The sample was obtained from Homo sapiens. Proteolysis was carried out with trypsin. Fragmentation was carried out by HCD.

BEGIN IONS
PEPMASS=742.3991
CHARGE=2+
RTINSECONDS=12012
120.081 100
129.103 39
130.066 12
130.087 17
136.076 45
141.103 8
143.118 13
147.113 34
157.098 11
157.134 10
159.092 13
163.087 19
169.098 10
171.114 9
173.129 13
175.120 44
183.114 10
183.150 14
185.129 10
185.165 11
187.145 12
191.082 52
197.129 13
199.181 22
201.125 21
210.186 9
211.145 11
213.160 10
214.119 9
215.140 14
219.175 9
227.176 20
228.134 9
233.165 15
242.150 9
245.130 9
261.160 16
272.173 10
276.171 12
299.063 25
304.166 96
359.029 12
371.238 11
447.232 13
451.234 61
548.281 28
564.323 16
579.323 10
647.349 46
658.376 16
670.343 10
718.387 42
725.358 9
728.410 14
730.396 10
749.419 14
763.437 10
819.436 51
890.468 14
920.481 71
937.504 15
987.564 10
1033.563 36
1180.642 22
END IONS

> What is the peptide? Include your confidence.
#1 [Carbamyl]-FIFLTTAVTNSAR | 99%

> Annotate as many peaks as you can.
120.081,Imm-F
304.166,b(2)
920.481,y(9)
451.234,b(3)
191.082,b(1)
819.436,y(8)
647.349,y(6)
175.120,y(1)
718.387,y(7)
1033.563,y(10)
548.281,y(5)
1180.642,y(11)
201.125,int(VT)
163.087,a(1)
564.323,b(4)
261.160,int(IF)
233.165,int(IF-CO)
215.140,int(LT)
447.232,y(4)
197.129,int(LT-H2O)
173.129,int(VT-CO)
143.118,int(AV-CO)
276.171,a(2)
187.145,int(LT-CO)
183.114,int(VT-H2O)
171.114,int(AV)